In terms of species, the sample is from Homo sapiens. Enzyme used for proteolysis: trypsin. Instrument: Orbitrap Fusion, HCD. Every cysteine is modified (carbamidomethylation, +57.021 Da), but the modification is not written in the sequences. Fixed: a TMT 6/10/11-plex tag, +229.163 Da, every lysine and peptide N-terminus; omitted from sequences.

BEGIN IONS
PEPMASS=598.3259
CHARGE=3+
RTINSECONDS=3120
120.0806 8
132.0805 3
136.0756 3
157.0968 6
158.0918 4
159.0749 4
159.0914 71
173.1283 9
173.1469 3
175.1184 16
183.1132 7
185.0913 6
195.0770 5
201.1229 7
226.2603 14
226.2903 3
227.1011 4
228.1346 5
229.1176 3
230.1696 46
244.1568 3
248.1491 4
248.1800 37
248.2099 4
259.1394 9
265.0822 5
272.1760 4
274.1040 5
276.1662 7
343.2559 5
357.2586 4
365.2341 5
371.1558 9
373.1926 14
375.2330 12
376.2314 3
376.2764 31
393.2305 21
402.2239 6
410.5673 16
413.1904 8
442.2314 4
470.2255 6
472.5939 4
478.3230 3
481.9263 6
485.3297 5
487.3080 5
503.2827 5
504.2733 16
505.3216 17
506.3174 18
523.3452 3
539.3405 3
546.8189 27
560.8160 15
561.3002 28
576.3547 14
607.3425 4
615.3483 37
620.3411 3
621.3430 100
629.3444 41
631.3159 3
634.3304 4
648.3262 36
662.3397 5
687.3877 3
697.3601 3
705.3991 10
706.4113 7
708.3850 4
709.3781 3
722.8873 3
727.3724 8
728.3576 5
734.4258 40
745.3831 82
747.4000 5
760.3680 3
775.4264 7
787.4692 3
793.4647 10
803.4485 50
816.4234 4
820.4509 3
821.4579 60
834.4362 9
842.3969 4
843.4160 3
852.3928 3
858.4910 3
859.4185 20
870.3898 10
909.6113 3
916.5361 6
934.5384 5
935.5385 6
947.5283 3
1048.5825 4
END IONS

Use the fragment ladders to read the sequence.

The precursor m/z of 598.3259 at charge 3+ translates to a neutral mass of 1791.956 Da.

With water plus a proton (19.018) as the starting point, the y ladder from the C-terminus reads:
y1 175.1184: +156.1006 = R
y2 276.1662: +101.0478 = T
y3 375.2330: +99.0668 = V
y4 504.2733: +129.0403 = E
y5 561.3002: +57.0269 = G
y6 648.3262: +87.0260 = S
y7 745.3831: +97.0569 = P
y8 859.4185: +114.0354 = N
From the final y ion to the whole peptide (MH+): 933.54 = an open gap

b fragments, read from the N-terminus, starting with one proton (1.007):
b1 393.2305: +392.2232 = Y with the terminal +229.16
b2 506.3174: +113.0869 = L/I
b3 621.3430: +115.0256 = D
b4 734.4258: +113.0828 = L/I
b5 821.4579: +87.0321 = S
b6 934.5384: +113.0805 = L/I
b7 1048.5825: +114.0441 = N

Peptide match YLDLSLNPSGEVTR; calc. mass 1791.957 Da. Note that the steps do not separate L from I.

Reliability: 99%
Fragment matches: 175.1184 [y1 +R], 276.1662 [y2 +T], 375.2330 [y3 +V], 504.2733 [y4 +E], 561.3002 [y5 +G], 648.3262 [y6 +S], 745.3831 [y7 +P], 373.1926 [y7^2], 859.4185 [y8 +N], 393.2305 [b1 +Y], 506.3174 [b2 +L], 621.3430 [b3 +D], 734.4258 [b4 +L], 821.4579 [b5 +S], 934.5384 [b6 +L], 1048.5825 [b7 +N], 158.0918 [y1-17], 259.1394 [y2-17], 727.3724 [y7-18], 728.3576 [y7-17], 842.3969 [y8-17], 803.4485 [b5-18], 916.5361 [b6-18], 365.2341 [a1], 478.3230 [a2], 793.4647 [a5], 157.0968 [internal-PS-28], 173.1283 [internal-LS-28], 183.1132 [internal-LS-18], 185.0913 [internal-PS], 201.1229 [internal-LS], 228.1346 [internal-LN], 229.1176 [internal-LD], 274.1040 [internal-SGE], 371.1558 [internal-PSGE], 470.2255 [internal-PSGEV], 136.0756 [imm Y], 230.1696 [tag ion], 935.5385 [b6 isotope]